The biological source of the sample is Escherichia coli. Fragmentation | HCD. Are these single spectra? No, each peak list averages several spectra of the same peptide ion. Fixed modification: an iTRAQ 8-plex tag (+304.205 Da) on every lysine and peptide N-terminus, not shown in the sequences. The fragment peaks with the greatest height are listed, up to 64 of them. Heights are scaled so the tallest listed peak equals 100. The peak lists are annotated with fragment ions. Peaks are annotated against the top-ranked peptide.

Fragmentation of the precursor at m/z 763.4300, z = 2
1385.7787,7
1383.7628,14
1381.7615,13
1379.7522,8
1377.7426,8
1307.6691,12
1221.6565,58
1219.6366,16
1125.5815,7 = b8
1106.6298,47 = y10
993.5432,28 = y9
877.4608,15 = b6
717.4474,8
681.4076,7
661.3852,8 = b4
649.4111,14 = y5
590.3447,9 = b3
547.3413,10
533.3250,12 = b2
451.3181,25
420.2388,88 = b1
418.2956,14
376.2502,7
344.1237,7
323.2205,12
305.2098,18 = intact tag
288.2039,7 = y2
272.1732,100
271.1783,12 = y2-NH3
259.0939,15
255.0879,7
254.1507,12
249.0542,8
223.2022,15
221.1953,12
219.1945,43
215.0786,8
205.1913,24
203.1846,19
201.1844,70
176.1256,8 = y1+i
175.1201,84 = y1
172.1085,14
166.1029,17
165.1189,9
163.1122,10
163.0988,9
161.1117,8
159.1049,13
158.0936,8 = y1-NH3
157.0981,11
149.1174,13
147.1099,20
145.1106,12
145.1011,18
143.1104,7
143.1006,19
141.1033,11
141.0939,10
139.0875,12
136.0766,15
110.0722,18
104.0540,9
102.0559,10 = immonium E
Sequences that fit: {"DLGASEFTILR": "99%"}
Chemical formula: C61[13C]7H112N17[15N]O21
Calculated mass: 1524.8455 Da
Share of listed intensity explained: 32%
Source protein: Spermidine/putrescine transport system permease protein PotC (potC, P0AFK6)
Residues: 164-174
Stretches of unproven order: S5-E6, F7-T8